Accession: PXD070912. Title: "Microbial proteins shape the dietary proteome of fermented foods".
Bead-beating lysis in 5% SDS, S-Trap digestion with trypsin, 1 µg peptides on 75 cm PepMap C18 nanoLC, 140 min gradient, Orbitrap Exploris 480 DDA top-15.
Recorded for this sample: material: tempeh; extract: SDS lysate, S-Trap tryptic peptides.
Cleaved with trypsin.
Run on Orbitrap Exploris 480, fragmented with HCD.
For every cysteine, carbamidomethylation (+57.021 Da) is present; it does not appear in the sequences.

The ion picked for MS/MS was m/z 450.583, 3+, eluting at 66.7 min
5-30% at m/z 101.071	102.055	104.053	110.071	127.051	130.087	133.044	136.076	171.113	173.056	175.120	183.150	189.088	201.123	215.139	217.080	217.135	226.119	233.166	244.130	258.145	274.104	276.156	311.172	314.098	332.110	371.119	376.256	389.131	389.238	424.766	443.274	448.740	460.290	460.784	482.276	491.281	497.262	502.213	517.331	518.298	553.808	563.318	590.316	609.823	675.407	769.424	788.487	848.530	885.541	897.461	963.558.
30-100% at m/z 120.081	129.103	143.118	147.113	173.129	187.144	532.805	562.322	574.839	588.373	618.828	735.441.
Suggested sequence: LGDTDLFAKIEK - 99%
Monoisotopic mass: 1348.7238 Da
Observed mass: 1348.727 Da
Order taken from the database: none
Peak annotations: 129.103 y1-H2O, 618.828 y11^2, 735.441 y6, 120.081 imm. F, 147.113 y1, 588.373 y5, 143.118 a2, 532.805 y9^2, 848.530 y7, 171.113 b2, 963.558 y8, 609.823 y11-H2O^2, 590.316 y10^2, 389.131 internal GDTD, 130.087 y1-NH3, 173.056 internal GD, 482.276 y8^2, 217.080 internal DT, 276.156 y2, 517.331 y4, 102.055 imm. E, 502.213 b5, 389.238 y3, 424.766 y7^2, 189.088 internal DT-CO, 332.110 internal DTD, 258.145 a3, 274.104 internal GDT, 460.290 internal LFAK, 314.098 internal DTD-H2O